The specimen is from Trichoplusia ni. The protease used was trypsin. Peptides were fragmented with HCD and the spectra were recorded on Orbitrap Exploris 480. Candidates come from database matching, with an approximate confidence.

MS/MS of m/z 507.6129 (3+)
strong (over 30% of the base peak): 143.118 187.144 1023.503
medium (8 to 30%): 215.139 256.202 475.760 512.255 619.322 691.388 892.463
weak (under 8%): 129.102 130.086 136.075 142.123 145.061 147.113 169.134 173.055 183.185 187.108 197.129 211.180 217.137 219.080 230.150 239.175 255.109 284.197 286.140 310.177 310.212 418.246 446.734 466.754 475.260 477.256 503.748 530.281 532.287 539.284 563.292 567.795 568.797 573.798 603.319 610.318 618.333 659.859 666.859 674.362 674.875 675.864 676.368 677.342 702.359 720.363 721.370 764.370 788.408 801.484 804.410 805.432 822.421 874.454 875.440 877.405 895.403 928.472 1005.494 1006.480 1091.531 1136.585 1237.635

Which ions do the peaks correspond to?
147.113 y1 +K
310.177 y2 +Y
691.388 y5 +PRQ
805.432 y6 +N
892.463 y7 +S
446.734 y7^2+
1023.503 y8 +M
512.255 y8^2+
1136.585 y9 +I
568.797 y9^2+
1237.635 y10 +T
619.322 y10^2+
675.864 y11^2+ +I
284.197 b2 +[Carbamidomethyl]-II
129.102 y1-H2O
130.086 y1-NH3
674.362 y5-NH3
788.408 y6-NH3
874.454 y7-H2O
875.440 y7-NH3
1005.494 y8-H2O
1006.480 y8-NH3
610.318 y10-H2O^2+
666.859 y11-H2O^2+
143.118 a1
256.202 a2
187.144 internal-IT-CO
197.129 internal-IT-H2O
215.139 internal-IT
219.080 internal-MS
136.075 imm. Y
676.368 y11^2+ isotope

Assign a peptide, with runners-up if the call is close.
[Carbamidomethyl]-IITIMSNPRQYK, fairly confident, 90%

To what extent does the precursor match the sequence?
We calculate m/z 507.6133, so the error is -0.8 ppm.

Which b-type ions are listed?
b2.

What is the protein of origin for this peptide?
Small ribosomal subunit protein uS13 (LOC113493481, A0A2H4WW82), residues 67 to 78.